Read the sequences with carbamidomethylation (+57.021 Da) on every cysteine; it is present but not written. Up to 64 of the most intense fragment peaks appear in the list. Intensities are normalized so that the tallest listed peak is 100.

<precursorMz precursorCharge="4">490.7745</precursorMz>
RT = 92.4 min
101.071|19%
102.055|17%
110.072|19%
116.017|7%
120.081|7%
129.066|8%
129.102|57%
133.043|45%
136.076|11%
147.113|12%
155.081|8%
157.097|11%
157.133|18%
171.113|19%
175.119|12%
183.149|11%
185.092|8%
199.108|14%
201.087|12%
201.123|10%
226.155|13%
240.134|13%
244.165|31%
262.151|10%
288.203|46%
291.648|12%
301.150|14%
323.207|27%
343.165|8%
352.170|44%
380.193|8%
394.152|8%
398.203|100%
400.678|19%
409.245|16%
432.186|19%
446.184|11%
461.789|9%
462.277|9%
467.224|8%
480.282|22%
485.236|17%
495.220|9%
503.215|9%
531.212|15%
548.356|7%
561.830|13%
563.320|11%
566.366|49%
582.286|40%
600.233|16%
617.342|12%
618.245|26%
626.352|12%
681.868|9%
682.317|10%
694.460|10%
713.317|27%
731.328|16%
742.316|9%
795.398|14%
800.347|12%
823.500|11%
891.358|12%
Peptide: TPPLATQEAEVEKPPKPK - secure, 99%
Elemental formula: C88H146N22O28
Theoretical neutral mass: 1959.0677 Da
Error: +0.6 ppm
Explained intensity: 35%
Backbone bonds with an ion: 11 of 17
Neutral mass: 1959.069 Da
Residues whose order the peaks leave open: T1-P2, P3-L4, T6-Q7, A9-E10, P14-K16
Fragment assignments: 101.071 = Imm-Q | 102.055 = Imm-E | 129.102 = y1-H2O | 147.113 = y1 | 171.113 = a2 | 199.108 = b2 | 226.155 = y2-H2O | 244.165 = y2 | 301.150 = int ATQ | 323.207 = int KPP | 409.245 = b4 | 461.789 = y8++ | 480.282 = b5 | 561.830 = y10++ | 563.320 = b6-H2O | 566.366 = y5 | 617.342 = y11-H2O++ | 626.352 = y11++ | 681.868 = y12-NH3++ | 694.460 = y6 | 823.500 = y7

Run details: Sample organism: Homo sapiens. Experimental condition: material: ejaculated spermatozoa. The digestion used trypsin. Frag. method: HCD.